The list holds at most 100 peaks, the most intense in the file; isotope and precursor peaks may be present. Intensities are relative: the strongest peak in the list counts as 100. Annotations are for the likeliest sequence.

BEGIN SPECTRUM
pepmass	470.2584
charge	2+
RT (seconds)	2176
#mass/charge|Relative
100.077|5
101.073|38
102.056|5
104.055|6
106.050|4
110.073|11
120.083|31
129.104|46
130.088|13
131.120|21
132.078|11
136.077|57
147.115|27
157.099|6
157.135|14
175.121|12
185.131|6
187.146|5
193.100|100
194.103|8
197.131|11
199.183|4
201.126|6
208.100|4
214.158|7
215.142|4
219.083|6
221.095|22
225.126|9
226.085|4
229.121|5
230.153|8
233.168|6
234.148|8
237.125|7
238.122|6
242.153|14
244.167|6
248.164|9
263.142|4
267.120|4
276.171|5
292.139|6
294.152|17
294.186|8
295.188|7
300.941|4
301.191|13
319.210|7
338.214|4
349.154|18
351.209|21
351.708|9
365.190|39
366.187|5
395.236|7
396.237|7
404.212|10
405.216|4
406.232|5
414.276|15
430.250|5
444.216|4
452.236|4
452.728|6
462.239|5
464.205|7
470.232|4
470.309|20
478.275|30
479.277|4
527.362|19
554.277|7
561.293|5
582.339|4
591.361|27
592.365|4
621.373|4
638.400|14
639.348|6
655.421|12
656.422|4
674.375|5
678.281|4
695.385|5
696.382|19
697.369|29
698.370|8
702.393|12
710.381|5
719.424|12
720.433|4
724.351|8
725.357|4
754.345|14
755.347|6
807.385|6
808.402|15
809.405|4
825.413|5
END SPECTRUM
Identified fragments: y1 = 147.12, y2 = 294.15, y3 = 365.19, y4 = 478.28, y5 = 591.36, y6 = 719.42, b2 = 221.10, b3 = 349.15, b4 = 462.24, y1-H2O = 129.10, y1-NH3 = 130.09, y2-CH4SO = 230.15, y3-CH4SO = 301.19, y4-CH4SO = 414.28, y5-CH4SO = 527.36, y6-CH4SO = 655.42, y6-NH3 = 702.39, a2 = 193.10, int. YQI = 405.22, immonium Q = 101.07, immonium M = 104.06, immonium Y = 136.08, a2 iso1 = 194.10, y4 iso1 = 479.28, y5 iso1 = 592.37, y6-CH4SO iso1 = 656.42, y6 iso1 = 720.43
Assignment: GYQIIAM[Oxidation]K, high, 99%
Mods: oxidation on M7 | Molecular formula: C42H70N10O12S | Error: +13.5 ppm | Share of listed intensity explained: 49% | Bonds covered: 6 of 7 | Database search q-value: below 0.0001 | Protein match: Nucleoside diphosphate kinase (ndk, A0ABS7V281) | Protein positions: 30-37 | Species: Leuconostoc gelidum | Residues whose order the peaks leave open: G1-Y2

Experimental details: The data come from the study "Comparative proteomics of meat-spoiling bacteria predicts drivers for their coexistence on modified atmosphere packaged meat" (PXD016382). Conditions of this sample: material: bacterial cells; medium: meat simulation medium; time: exponential growth phase. Enzymatic digestion was performed using trypsin. Data were collected with HCD fragmentation on Q Exactive HF-X.